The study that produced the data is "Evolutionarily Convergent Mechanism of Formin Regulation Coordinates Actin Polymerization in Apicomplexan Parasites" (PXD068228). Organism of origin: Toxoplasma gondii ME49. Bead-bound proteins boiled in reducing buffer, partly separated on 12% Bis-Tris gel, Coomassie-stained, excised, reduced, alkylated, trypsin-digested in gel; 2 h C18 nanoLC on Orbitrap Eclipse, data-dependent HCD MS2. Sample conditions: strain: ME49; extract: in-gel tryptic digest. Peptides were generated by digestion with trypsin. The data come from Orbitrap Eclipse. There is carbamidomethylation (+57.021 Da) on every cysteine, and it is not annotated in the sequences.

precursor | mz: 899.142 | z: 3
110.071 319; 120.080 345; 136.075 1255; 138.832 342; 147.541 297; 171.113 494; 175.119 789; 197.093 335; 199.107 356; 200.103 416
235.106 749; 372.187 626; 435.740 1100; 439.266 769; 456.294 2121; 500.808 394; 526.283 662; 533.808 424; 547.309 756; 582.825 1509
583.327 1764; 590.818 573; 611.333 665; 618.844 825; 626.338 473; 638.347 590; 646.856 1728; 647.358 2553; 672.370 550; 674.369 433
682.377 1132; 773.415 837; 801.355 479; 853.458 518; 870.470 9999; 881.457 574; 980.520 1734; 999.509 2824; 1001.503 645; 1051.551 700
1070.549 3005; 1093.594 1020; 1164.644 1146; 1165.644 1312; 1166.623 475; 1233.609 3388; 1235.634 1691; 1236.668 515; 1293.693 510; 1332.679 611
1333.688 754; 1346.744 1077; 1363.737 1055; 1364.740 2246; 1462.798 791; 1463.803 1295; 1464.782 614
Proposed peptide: LSIFHPADVLAAGAVYAEPTSEPLAR - 99%
Mods: none
Formula: C123H191N31O37
Calculated monoisotopic mass: 2694.4017 Da
Bonds covered: 14 of 25
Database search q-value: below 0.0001
Protein match: Nrap protein (TGME49_207720, S8GKT4)
Identified fragments: 110.071 immonium H, 120.080 immonium F, 136.075 immonium Y, 171.113 AV internal, 175.119 y1, 199.107 PT internal, 200.103 AAG internal, 235.106 YA internal, 435.740 y8++, 439.266 y4-NH3, 456.294 y4, 547.309 b10++, 582.825 b11++, 583.327 b11++ isotope, 646.856 b13++, 647.358 b13++ isotope, 672.370 y6, 682.377 b14++, 773.415 y7, 853.458 a8, 870.470 y8, 881.457 b8, 980.520 b9, 999.509 y9, 1070.549 y10, 1093.594 b10, 1164.644 b11, 1165.644 b11 isotope, 1233.609 y11, 1332.679 y12, 1333.688 y12 isotope, 1363.737 b14, 1462.798 b15, 1463.803 b15 isotope